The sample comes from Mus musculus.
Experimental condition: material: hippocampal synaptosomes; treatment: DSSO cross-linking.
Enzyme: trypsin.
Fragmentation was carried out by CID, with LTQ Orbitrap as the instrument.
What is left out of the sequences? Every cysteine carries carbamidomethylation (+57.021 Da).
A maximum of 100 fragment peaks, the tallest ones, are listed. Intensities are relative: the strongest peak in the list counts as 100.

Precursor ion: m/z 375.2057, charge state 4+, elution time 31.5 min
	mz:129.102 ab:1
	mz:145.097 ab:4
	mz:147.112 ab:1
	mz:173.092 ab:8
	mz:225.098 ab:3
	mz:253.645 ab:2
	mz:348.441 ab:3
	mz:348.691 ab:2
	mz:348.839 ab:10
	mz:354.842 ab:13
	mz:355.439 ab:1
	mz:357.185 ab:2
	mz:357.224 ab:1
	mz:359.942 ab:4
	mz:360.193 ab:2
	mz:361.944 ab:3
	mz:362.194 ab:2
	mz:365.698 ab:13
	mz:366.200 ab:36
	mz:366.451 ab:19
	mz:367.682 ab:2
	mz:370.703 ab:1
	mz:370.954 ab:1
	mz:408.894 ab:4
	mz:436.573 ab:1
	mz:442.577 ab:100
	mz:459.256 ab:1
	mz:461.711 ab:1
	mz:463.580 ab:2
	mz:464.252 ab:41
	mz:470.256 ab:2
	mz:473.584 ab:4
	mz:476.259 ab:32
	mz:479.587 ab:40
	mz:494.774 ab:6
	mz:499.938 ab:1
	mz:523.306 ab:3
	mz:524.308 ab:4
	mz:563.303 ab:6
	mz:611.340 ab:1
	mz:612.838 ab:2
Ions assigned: y12³⁺ (442.577), b2 (173.092), y10²⁺ (563.303), y9²⁺ (494.774), y11³⁺ (408.894), a2 (145.097), y11²⁺ (612.838), parent³⁺ (499.938), y8²⁺ (459.256), parent-H2O⁴⁺ (370.703), y1 (147.112), parent-H2O⁴⁺ 13C (370.954), y1-H2O (129.102)
Best hit: ATTVHAVRDSELAK (prob. 0.99)
PTMs: none; Chemical formula: C63H108N20O22; Theoretical neutral mass: 1496.7947 Da; Precursor mass error: -0.7 ppm; Cleavages seen: 6 of 13; Protein: Patatin-like phospholipase domain-containing protein 7 (Pnpla7, A2AJ88); Residues: 678-691; Organism: Mus musculus